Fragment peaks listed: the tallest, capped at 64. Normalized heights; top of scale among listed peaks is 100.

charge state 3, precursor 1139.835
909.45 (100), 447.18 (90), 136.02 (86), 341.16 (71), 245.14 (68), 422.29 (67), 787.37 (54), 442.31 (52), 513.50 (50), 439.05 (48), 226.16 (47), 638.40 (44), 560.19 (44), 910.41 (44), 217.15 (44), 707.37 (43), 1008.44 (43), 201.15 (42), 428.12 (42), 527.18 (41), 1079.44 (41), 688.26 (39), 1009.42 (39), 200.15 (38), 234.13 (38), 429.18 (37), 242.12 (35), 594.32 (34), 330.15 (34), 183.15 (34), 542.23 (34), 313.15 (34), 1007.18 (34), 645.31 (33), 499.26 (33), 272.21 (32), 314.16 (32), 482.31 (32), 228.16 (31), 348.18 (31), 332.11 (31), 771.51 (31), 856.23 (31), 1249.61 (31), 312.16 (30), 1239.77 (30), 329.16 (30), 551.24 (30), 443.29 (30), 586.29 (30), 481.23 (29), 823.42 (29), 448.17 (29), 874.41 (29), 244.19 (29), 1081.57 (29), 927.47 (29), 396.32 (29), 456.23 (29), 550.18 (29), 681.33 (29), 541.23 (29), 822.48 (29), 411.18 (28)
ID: DESDLQVSPQDGTLSAVAQEGLAVS[Phospho]DSSEGMSK 55% / DESDLQVSPQDGTLSAVAQEGLAVSDS[Phospho]SEGMSK 35% / DESDLQVSPQDGTLSAVAQEGLAVSDSS[Phospho]EGMSK 5%
Organism: Mus musculus
Interpreted peaks (best match): y2 234.13 | y4 422.29 | y5 551.24 | y6 638.40 | b2 245.14 | b3 332.11 | b4 447.18 | b5 560.19 | b6 688.26 | b7 787.37 | b8 874.41 | b10^2 550.18 | b16^2 822.48 | y8-NH3 823.42 | y10-H3PO4 1008.44 | y13-H3PO4 1249.61 | b5-H2O 542.23 | b10-H2O 1081.57 | a2 217.15 | b4 13C 448.17

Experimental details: Organism of origin: Mus musculus. Instrument for these spectra: Orbitrap Fusion Lumos. Fragment tolerance: 0.5 m/z.